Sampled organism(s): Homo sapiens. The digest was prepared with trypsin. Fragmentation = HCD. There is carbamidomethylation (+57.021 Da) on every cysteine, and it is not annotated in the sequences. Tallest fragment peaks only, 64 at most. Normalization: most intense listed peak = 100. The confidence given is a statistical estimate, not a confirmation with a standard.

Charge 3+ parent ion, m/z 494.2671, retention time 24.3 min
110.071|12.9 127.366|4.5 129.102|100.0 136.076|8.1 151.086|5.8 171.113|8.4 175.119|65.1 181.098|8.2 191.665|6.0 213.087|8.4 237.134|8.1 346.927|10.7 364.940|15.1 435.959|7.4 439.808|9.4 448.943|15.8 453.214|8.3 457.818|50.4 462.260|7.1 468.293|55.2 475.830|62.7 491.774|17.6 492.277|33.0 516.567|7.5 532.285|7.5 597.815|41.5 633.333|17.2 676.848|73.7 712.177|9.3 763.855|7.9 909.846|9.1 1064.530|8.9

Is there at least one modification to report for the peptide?
The answer is no.

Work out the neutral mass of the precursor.
The calculation (m/z − 1.00728) × 3 returns 1479.779 Da.

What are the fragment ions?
{"y1": 175.12, "y4": 468.29, "y8++": 491.77, "y10++": 597.82, "y11++": 633.33, "y12++": 676.85}

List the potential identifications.
KSAPDTQERPPVR
Confidence: 99%

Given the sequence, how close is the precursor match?
The calculated m/z is 494.2671, so the error is +0.1 ppm.

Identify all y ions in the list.
y1, y4, y8, y10, y11 and y12.